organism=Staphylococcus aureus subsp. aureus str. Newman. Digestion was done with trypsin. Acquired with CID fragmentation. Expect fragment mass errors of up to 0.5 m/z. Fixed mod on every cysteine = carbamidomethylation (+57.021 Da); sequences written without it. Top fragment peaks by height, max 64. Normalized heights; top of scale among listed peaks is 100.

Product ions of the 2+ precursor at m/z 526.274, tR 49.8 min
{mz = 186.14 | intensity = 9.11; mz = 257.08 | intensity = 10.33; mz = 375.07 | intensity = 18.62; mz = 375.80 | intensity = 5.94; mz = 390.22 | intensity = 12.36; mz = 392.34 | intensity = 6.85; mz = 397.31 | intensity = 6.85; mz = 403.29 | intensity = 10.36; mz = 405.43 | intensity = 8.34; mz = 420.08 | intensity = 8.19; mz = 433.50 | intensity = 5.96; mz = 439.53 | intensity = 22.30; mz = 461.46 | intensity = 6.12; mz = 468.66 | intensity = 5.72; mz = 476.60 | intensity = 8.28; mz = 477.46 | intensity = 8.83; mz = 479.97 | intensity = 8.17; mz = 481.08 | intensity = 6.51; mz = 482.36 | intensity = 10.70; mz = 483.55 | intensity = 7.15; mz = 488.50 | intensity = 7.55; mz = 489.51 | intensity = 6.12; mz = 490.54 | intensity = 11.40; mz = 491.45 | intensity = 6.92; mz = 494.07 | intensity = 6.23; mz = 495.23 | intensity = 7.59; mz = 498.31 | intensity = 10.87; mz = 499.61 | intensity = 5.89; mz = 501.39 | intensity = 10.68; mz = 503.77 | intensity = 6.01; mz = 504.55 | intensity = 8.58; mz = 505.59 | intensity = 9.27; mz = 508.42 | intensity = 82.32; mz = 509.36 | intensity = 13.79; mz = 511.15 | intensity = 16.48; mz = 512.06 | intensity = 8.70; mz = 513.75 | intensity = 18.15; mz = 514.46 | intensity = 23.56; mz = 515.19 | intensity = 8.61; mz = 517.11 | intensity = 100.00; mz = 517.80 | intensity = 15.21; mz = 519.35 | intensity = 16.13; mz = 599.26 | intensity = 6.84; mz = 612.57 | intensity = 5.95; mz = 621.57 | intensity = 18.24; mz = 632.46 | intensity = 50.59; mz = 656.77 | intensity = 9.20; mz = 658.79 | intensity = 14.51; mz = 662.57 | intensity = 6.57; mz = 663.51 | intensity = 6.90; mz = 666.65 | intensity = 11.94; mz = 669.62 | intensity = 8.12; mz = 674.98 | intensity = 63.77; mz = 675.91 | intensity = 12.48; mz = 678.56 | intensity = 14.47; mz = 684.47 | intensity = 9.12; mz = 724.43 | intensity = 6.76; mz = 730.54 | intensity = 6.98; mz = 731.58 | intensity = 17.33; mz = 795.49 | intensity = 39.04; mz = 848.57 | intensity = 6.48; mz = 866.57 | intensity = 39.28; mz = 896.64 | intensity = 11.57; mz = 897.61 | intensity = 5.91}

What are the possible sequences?
ANAYLESVGK, 99%

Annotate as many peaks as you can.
{"390.22": "y4", "519.35": "y5", "632.46": "y6", "795.49": "y7", "866.57": "y8", "186.14": "b2", "257.08": "b3", "403.29": "b4-NH3", "392.34": "a4", "517.11": "precursor-H2O²⁺"}

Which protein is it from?
Uracil-DNA glycosylase (ung, A6QEN4), residues 199 to 208.

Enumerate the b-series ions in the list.
b2 and b3.